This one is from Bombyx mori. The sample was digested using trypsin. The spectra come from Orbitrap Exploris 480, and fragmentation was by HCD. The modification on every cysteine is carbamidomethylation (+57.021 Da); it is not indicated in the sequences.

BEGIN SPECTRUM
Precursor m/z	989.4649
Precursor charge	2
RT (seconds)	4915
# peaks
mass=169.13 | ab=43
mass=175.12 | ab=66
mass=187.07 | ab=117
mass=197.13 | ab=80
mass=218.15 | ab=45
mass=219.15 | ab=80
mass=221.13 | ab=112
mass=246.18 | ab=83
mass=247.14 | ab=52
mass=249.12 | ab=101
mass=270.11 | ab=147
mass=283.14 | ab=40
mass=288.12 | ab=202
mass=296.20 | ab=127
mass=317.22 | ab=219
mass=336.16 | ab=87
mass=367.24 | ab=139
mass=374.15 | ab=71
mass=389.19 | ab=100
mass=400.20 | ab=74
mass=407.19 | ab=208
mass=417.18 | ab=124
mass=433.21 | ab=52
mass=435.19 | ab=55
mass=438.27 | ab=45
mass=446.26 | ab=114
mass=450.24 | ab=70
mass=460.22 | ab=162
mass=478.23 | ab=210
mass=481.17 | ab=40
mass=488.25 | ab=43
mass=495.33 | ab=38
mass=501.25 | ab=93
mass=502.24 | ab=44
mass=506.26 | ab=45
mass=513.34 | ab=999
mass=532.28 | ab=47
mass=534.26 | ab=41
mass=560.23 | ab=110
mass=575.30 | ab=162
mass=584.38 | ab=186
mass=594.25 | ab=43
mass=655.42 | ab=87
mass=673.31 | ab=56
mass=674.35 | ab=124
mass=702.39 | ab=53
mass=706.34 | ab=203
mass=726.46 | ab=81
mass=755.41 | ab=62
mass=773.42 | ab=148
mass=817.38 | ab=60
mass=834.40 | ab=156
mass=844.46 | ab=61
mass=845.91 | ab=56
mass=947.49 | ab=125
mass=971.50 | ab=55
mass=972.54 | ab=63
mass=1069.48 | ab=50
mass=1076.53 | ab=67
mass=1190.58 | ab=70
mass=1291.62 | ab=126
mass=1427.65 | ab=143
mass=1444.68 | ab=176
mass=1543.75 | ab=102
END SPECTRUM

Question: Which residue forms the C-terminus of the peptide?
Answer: Lysine (K).

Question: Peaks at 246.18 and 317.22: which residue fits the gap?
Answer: With a residue mass of 71.04, alanine (A) matches the gap of 71.04.

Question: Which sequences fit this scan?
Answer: GETFVH(ox)TNELQMEEAVK
Confidence: almost certain

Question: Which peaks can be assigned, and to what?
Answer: y3 at 317.22; a4 at 407.19; y6 at 706.34; b3 at 288.12; y12 at 1444.68; y7 at 834.40; b3-H2O at 270.11; y12-NH3 at 1427.65; y11 at 1291.62; y8 at 947.49; b4-H2O at 417.18; b2 at 187.07; y4 at 446.26; y13 at 1543.75; internal-TFVH(ox) at 501.25; y2 at 246.18; internal-FVH(ox) at 400.20; y10 at 1190.58; y9 at 1076.53; y7-NH3 at 817.38; y14 2+ at 845.91; b4 at 435.19; a5 at 506.26; b5 at 534.26